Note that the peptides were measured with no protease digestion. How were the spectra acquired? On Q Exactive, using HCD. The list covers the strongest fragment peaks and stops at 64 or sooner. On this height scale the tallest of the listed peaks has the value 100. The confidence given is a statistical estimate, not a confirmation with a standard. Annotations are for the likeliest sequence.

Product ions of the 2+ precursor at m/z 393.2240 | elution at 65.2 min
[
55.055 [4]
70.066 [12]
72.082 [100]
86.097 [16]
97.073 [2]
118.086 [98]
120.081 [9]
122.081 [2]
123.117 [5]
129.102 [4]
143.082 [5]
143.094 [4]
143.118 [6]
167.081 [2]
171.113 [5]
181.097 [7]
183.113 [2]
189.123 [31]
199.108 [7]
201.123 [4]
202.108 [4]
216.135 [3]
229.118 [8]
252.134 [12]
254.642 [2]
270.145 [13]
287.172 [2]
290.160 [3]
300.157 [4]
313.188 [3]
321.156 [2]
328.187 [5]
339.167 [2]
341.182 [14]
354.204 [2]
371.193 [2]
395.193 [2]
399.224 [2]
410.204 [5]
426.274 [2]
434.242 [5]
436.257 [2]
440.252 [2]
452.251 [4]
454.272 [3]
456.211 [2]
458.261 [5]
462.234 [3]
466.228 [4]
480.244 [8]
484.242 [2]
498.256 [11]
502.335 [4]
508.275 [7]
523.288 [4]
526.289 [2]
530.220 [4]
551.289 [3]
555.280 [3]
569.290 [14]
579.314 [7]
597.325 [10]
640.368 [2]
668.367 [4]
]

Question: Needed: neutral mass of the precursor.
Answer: It comes to 784.433 Da, via (m/z − 1.00728) × 2.

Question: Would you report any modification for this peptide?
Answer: The answer is no.

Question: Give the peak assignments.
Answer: y1 at 118.086, y2 at 189.123, y5 at 458.261, b2 at 229.118, b3 at 328.187, b5 at 526.289, b6 at 597.325, b7 at 668.367, y2-18 at 171.113, y5-18 at 440.252, b5-18 at 508.275, b6-18 at 579.314, a2 at 201.123, a7 at 640.368, internal AA at 143.082, internal PT-18 at 181.097, internal PT at 199.108, internal PTA-18 at 252.134, internal PTA at 270.145, internal PTAA at 341.182, imm(P) at 70.066, imm(V) at 72.082, imm(L/I) at 86.097

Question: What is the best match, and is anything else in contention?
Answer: LDVPTAAV
Posterior probability: 98%

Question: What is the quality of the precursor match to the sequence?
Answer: The m/z calculates to 393.2238, so the error is +0.5 ppm.